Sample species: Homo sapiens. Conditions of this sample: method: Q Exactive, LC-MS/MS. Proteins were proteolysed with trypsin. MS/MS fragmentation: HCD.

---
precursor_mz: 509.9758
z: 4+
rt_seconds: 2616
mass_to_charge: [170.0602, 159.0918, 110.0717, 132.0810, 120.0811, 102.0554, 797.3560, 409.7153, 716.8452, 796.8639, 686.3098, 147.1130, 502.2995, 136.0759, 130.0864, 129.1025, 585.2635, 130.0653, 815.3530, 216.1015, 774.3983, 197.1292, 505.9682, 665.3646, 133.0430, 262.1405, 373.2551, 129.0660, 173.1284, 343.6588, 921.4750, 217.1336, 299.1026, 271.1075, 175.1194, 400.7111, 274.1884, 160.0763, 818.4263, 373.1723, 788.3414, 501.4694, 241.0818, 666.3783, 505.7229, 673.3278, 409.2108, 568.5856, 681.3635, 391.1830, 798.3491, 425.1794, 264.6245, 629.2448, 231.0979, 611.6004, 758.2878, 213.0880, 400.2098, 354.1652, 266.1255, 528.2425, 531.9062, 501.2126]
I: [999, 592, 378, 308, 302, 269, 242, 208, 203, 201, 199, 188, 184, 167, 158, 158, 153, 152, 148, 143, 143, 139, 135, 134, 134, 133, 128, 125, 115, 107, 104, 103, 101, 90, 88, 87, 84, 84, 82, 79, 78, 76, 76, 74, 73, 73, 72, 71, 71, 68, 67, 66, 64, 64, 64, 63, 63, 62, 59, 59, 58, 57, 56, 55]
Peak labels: Imm-E (102.0554), Imm-H (110.0717), Imm-F (120.0811), y1-H2O+ (129.1025), y1-NH3+ (130.0864), Imm-C(cam) (133.0430), y1+ (147.1130), Imm-W (159.0918), y2+ (262.1405), y4++ (264.6245), y6++ (343.6588), y3-H2O+ (373.1723), y3+ (391.1830), internal ETGH (425.1794), p-NH3++++ (505.7229), y4+ (528.2425), y5+ (585.2635), y11++ (673.3278), y6+ (686.3098), y12++ (716.8452), y13-NH3++ (788.3414), y13++ (796.8639), y7+ (815.3530)
Candidate peptides:
1. WEEC[+57.0215]SNRFLETGHEDK (0.99)
Modifications: carbamidomethylation on C4; Intensity explained: 43%; Source protein: Starch-binding domain-containing protein 1 (STBD1, O95210); Organism: Homo sapiens; Observed mass: 2035.874 Da